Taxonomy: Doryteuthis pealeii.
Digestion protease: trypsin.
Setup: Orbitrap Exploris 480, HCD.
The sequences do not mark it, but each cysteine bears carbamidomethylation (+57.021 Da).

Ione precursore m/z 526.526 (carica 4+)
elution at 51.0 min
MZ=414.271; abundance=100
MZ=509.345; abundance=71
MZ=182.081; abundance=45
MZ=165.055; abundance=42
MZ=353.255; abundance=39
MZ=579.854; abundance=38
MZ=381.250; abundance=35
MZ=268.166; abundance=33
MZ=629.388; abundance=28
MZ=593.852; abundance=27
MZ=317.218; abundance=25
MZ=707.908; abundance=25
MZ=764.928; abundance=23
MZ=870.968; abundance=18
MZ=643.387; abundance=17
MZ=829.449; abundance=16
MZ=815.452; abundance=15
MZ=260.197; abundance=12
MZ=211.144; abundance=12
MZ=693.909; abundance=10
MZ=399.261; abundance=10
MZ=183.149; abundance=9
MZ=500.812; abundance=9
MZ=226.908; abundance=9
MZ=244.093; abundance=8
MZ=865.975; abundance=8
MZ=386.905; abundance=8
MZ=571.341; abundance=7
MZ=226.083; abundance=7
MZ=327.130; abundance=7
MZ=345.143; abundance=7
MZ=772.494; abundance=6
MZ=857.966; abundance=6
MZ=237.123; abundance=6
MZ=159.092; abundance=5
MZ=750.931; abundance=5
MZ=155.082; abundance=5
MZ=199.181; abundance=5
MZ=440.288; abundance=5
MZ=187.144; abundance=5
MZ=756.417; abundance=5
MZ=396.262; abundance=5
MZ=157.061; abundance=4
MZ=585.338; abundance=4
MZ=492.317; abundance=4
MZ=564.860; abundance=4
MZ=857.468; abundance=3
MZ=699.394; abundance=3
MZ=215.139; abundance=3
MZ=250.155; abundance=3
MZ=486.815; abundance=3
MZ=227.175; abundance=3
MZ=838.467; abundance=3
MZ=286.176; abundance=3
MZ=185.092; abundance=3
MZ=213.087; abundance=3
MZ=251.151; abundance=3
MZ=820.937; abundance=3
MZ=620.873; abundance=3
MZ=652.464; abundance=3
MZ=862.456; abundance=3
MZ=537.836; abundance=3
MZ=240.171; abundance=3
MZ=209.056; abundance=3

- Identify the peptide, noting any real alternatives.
  LILRRHPGGWVENETYY
How sure: almost certain
Other candidates: none found

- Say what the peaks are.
  imm. W (159.092), y1 (182.081), a2 (199.181), b2 (227.175), b4-NH3 2+ (240.171), y2 (345.143), b9 2+ (500.812), b10-NH3 2+ (585.338), b10 2+ (593.852), b11 2+ (643.387), b5 (652.464), b12-NH3 2+ (699.394), b12 2+ (707.908), b13-NH3 2+ (756.417), b13 2+ (764.928), b6-NH3 (772.494), b14-NH3 2+ (820.937), b14 2+ (829.449), b15-H2O 2+ (870.968)

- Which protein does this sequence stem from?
  Sodium/potassium-transporting ATPase subunit alpha (A4LAB2), residues 1012 to 1028.

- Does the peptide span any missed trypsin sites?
  Cleavage was missed after R4 and R5, for a total of 2.

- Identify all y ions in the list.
  y1 and y2.